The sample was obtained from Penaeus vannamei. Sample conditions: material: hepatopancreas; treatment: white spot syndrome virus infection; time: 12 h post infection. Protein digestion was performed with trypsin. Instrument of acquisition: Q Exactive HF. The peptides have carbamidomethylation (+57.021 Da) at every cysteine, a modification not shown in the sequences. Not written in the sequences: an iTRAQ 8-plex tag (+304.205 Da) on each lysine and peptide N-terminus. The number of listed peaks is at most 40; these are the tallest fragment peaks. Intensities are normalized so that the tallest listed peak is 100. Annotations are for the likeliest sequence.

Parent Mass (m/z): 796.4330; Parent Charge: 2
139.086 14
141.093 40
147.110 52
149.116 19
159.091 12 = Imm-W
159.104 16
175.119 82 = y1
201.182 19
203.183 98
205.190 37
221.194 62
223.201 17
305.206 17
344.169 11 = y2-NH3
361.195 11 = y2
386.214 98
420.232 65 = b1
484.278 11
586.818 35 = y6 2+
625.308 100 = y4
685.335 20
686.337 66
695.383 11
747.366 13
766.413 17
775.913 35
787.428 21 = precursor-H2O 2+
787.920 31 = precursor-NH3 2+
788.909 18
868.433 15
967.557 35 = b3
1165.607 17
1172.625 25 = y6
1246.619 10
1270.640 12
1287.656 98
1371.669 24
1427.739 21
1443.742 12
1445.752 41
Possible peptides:
#1 DKDTYWR, 95%
Chemical formula: C58[13C]14H110N18[15N]2O20 | Monoisotopic mass: 1590.8616 Da | Precursor error: -6.4 ppm | Order taken from the database: K2-D3, T4-Y5